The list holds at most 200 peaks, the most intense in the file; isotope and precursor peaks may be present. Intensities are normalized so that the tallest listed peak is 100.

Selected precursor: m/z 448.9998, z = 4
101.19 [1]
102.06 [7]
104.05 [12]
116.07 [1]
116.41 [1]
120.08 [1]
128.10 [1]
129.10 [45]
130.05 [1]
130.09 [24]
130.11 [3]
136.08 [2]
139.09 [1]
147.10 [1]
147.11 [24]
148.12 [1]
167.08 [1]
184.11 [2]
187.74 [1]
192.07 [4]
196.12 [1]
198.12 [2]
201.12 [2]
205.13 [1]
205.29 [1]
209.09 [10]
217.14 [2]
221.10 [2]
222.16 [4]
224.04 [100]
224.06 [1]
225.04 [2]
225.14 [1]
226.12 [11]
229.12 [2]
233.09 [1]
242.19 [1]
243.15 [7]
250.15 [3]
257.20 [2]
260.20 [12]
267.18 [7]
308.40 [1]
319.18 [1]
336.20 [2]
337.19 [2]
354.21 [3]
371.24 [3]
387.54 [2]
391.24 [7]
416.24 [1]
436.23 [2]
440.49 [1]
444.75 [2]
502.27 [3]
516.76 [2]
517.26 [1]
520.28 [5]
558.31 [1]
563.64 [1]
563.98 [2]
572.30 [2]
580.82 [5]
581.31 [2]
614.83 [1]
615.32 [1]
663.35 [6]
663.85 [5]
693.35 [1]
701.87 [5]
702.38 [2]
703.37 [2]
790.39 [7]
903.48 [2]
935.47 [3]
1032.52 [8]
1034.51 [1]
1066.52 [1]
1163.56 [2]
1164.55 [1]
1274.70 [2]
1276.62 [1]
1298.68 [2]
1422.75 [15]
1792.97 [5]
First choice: NKKPPYRFEIEMLK (0.99)
Mods: none
Calculated monoisotopic mass: 1791.9706 Da
Share of listed intensity explained: 52%
Bonds covered: 9 of 13
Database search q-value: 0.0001
From protein: Probable endonuclease 4 (nfo, P54476)
Protein positions: 269-282
Organism: Bacillus subtilis
Neutral mass: 1791.970 Da
Assigned peaks: 147.11 = y1, 260.20 = y2, 391.24 = y3, 196.12 = y3^2, 520.28 = y4, 614.83 = y9^2, 663.35 = y10^2, 1422.75 = y11, 243.15 = b2, 371.24 = b3, 580.82 = b9^2, 387.54 = b9^3, 701.87 = b11^2, 129.10 = y1-H2O, 130.09 = y1-NH3, 242.19 = y2-H2O, 502.27 = y4-H2O, 703.37 = y11-NH3^2, 225.14 = b2-H2O, 226.12 = b2-NH3, 354.21 = b3-NH3, 572.30 = b9-NH3^2, 444.75 = prec-NH3^4, 1792.97 = prec, 790.39 = PPYRFE internal, 102.06 = Imm-E, 104.05 = Imm-M, 120.08 = Imm-F, 136.08 = Imm-Y, 130.11 = y1-H2O+i, 148.12 = y1+i, 702.38 = b11^2+i

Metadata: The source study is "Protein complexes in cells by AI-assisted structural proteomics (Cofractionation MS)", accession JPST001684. The sample material stems from Bacillus subtilis subsp. subtilis str. 168. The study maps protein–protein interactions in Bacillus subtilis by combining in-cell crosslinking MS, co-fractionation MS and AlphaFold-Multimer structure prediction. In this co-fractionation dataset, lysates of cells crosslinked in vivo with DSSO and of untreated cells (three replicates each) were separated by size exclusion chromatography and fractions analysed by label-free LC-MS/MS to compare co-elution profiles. Recorded for this sample: strain: 168. Digestion: trypsin. Acquisition instrument: Q Exactive.